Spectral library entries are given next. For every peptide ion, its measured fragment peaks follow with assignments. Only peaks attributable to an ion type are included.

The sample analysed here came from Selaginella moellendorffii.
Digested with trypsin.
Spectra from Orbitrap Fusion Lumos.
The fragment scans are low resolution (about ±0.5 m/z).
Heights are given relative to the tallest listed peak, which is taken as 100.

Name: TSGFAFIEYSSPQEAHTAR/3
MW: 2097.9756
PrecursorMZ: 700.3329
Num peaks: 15
455.52 10 y8^2
464.41 6 b5
499.10 13 y9^2
542.32 7 y10^2
611.42 9 b6
624.18 22 y11^2
638.00 14 y17^3
688.71 75 y12^2
745.27 57 y13^2
818.79 91 y14^2
835.52 9 b8-H2O
854.26 97 y15^2
927.85 19 y16^2 or b17^2
956.41 100 y17^2
999.96 14 y18^2
Conf.: very high

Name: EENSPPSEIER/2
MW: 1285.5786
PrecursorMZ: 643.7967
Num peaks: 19
304.23 4 y2
355.27 3 b3-H2O
414.34 29 y7^2
417.32 5 y3
442.27 22 b4-H2O
457.90 4 y8^2
460.27 9 b4
546.45 4 y4
633.67 7 y5
634.79 31 parent-H2O^2
730.55 17 y6
731.64 6 y6 iso1
827.60 100 y7
828.61 33 y7 iso1
914.73 10 y8
915.70 5 y8 iso1
965.64 4 b9-H2O
1028.67 8 y9
1029.77 3 y9 iso1
Conf.: very high

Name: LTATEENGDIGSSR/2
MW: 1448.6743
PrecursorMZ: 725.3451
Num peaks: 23
406.32 28 y4
519.49 16 y5
618.57 24 y12^2
627.50 9 b6-H2O
634.55 7 y6
645.47 8 b6
691.42 23 y7
692.45 9 y7 iso1
716.61 100 parent-H2O^2
805.63 28 y8
806.64 10 y8 iso1
914.68 7 b9-NH3
931.68 13 b9
934.58 31 y9
935.61 14 y9 iso1
1026.75 12 b10-H2O
1044.73 16 b10
1063.62 21 y10
1064.74 10 y10 iso1
1164.74 18 y11
1165.77 11 y11 iso1
1235.76 11 y12
1236.77 5 y12 iso1
Conf.: very high

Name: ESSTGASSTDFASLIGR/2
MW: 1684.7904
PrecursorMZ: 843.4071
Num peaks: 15
545.49 30 y5
616.55 22 y6
735.63 18 y15^2
763.54 22 y7
834.49 56 parent-H2O^2
878.64 24 y8
879.71 15 y8 iso1
979.85 43 y9
980.96 34 y9 iso1
1066.79 49 y10
1067.85 21 y10 iso1
1123.70 20 b12-H2O
1153.82 100 y11
1154.64 30 y11 iso1
1454.98 16 b15
Conf.: very high

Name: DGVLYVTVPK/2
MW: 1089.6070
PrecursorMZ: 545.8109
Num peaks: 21
227.19 9 y2-NH3
244.23 22 y2 or a3
272.09 30 b3 or y5^2
343.29 16 y3
385.24 19 b4
386.28 5 b4 iso1
444.40 12 y4
530.33 5 b5-H2O
647.44 12 b6
648.54 4 b6 iso1
706.56 65 y6
707.53 29 y6 iso1
730.46 5 b7-H2O
748.51 23 b7
749.52 8 b7 iso1
819.70 100 y7
820.67 38 y7 iso1
829.63 26 b8-H2O
830.59 11 b8-H2O iso1
847.67 22 b8
848.60 10 b8 iso1
Conf.: very high